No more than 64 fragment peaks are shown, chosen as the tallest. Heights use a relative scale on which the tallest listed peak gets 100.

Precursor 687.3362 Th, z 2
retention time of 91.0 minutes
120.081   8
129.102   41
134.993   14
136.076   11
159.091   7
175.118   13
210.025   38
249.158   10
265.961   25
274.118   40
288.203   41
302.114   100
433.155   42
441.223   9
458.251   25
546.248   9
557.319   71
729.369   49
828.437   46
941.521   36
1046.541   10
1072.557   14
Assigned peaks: 175.118 is y(1), 458.251 is y(3), 557.319 is y(4), 729.369 is y(6), 828.437 is y(7), 941.521 is y(8), 1072.557 is y(9), 302.114 is b(2), 433.155 is b(3), 441.223 is y(3)-NH3, 274.118 is a(2), 159.091 is imm W
Putative peptide: DWMLVGDVPWR, firm, 99%
Mods: none
Matched intensity: 69%
Neutral mass: 1372.658 Da

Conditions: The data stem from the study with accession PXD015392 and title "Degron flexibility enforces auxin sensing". Sample origin: Arabidopsis thaliana. In vitro ubiquitylation reactions stopped with urea, reduced and alkylated (or not), trypsin digested, desalted; C18 nano-LC 120 min gradient on Q Exactive Plus, Top10 DDA HCD; GG/LRGG remnant search. The proteins underwent trypsin digestion. MS/MS acquired on Q Exactive Plus.